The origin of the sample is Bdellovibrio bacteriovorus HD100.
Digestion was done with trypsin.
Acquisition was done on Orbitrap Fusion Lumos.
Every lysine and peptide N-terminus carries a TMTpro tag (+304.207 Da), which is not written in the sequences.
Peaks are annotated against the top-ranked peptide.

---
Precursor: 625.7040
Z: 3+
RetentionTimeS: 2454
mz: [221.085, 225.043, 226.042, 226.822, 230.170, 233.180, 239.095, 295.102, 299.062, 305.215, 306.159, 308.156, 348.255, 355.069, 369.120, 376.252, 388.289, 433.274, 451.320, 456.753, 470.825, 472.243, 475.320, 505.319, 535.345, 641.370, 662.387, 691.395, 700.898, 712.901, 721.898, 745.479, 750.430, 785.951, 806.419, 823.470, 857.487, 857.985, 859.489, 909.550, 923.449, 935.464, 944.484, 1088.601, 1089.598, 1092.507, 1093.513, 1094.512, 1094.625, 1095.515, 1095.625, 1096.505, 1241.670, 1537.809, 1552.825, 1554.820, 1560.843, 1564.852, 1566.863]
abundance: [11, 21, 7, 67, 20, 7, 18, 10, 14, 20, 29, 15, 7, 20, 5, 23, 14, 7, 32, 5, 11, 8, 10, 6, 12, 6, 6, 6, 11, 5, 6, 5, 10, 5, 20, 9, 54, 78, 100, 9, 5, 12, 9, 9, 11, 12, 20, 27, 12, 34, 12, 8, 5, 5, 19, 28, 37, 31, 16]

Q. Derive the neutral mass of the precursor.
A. Take the m/z, subtract 1.00728, multiply what remains by 3, and you get 1874.090 Da.

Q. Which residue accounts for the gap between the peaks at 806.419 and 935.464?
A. A residue mass of 129.043, that of glutamate (E), matches the observed gap of 129.045.

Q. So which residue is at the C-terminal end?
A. Lysine, i.e. K.

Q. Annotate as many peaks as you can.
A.
451.32: y1 +K
470.83: y3(2+) +GK
535.35: y4(2+) +E
700.90: y7(2+) +SED
750.43: y8(2+) +V
376.25: b1 +A
475.32: b2 +V
691.40: b4 +SE
806.42: b5 +D
935.46: b6 +E
712.90: b8(2+) +GK
348.26: a1
305.22: intact tag

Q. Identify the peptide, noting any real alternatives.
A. AVSEDEGKK (99%)

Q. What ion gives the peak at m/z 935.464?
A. It is b6 at m/z 935.464: the first 6 residues (AVSEDE), charge 1+.

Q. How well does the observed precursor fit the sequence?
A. The computed m/z is 625.7050; the error is therefore -1.5 ppm.